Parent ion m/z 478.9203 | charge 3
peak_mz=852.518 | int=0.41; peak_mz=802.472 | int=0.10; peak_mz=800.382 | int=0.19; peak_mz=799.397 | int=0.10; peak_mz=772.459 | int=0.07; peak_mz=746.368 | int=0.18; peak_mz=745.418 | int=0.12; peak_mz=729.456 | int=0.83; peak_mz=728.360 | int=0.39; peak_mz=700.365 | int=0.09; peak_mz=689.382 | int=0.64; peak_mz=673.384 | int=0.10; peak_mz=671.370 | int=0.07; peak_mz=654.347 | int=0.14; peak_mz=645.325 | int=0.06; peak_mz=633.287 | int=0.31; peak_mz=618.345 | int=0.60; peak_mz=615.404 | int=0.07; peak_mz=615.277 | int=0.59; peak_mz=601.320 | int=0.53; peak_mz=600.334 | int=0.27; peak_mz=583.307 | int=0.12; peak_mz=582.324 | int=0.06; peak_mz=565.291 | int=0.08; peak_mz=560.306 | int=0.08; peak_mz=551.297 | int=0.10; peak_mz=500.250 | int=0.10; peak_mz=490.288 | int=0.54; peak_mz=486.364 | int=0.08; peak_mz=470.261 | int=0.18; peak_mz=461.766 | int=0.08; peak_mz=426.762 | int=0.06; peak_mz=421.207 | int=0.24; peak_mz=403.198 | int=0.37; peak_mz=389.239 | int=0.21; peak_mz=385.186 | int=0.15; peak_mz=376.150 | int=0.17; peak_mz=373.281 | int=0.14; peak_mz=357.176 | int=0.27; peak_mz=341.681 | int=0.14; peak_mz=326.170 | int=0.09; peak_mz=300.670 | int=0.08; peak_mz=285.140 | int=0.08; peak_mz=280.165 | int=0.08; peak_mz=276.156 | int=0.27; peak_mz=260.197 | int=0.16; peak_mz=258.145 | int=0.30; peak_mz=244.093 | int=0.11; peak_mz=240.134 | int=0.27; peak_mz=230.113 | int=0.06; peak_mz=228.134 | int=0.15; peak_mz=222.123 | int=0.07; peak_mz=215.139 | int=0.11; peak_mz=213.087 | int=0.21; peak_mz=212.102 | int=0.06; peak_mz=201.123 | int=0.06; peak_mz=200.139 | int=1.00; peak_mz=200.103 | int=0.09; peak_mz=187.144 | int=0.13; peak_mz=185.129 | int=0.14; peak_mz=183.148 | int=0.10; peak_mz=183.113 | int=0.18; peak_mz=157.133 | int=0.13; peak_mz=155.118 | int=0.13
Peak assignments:
157.13 int(LA-CO)
185.13 int(LA)
187.14 int(TL-CO)
200.10 int(AQ)
212.10 int(QT-H2O)
213.09 int(PD)
215.14 int(TL)
230.11 int(QT)
240.13 b2-H2O
258.15 b2
276.16 y2
300.67 y5-H2O++
326.17 int(PDL)
376.15 int(YPD)
389.24 y3
403.20 b3-H2O
421.21 b3
490.29 y4
500.25 b4-H2O
600.33 y5-H2O
601.32 y5-NH3
615.28 b5-H2O
618.35 y5
633.29 b5
671.37 y6-H2O
689.38 y6
728.36 b6-H2O
746.37 b6
799.40 b7-H2O
800.38 b7-NH3
802.47 y7
Suggested sequence: EKYPDLAQTLEK (secure)
PTMs: none
Molecular formula: C64H103N15O22
Matched intensity: 58%
Bonds covered: 8 of 11
Protein: Transketolase (tkt, O67642)
Position in protein: 345-356
Species: Aquifex aeolicus
Measured neutral mass: 1433.739 Da
Order taken from the database: E1-K2, P4-D5, E11-K12

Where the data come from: Organism of origin: Aquifex aeolicus. Experimental condition: strain: VF5; material: cells; medium: SME mineral medium with thiosulfate under H2/CO2; time: late exponential phase; extract: total protein extract (5% SDS), S-Trap digestion. Digestion enzyme: trypsin. Which instrument and fragmentation? Q Exactive and HCD.